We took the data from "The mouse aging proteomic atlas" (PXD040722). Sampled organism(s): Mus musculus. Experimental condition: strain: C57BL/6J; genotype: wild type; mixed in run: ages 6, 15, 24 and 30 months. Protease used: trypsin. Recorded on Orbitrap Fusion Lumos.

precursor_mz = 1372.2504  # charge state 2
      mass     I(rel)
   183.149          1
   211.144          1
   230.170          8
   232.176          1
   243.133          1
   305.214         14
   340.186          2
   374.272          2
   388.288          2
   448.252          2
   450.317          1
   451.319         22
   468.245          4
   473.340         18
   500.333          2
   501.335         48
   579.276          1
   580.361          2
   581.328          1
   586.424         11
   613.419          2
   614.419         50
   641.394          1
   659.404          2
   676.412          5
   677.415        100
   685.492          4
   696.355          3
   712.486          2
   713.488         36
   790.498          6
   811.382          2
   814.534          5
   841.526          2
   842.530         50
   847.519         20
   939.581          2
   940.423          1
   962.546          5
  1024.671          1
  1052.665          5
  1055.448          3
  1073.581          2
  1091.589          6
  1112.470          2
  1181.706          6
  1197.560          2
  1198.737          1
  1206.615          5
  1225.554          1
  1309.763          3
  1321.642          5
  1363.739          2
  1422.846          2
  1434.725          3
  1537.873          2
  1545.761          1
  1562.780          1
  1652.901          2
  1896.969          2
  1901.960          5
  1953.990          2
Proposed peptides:
1) (+304.21)-PVIVEPLEQLDDEDGLPEK(+304.21) (secure)
Chemical formula: C110[13C]14H201N23[15N]4O41
Monoisotopic mass: 2742.4824 Da
Error: +1.4 ppm
Intensity explained: 92%
Bonds covered: 17 of 18
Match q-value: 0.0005
Measured neutral mass: 2742.486 Da
Peak annotations: 183.149 int. PL-CO; 211.144 int. PL; 243.133 int. LE; 305.214 whole tag; 340.186 int. EPL; 374.272 a1; 451.319 y1; 468.245 int. PLEQ; 473.340 a2; 501.335 b2; 580.361 y2; 581.328 int. PLEQL; 586.424 a3; 614.419 b3; 659.404 y3-H2O; 677.415 y3; 685.492 a4; 696.355 int. PLEQLD; 713.488 b4; 790.498 y4; 814.534 a5; 842.530 b5; 847.519 y5; 939.581 b6; 962.546 y6; 1024.671 a7; 1052.665 b7; 1073.581 y7-H2O; 1091.589 y7; 1181.706 b8; 1206.615 y8; 1309.763 b9; 1321.642 y9; 1363.739 precursor-NH3²⁺; 1422.846 b10; 1434.725 y10; 1537.873 b11; 1545.761 y11-NH3; 1562.780 y11; 1652.901 b12; 1896.969 b14; 1901.960 y14; 1953.990 b15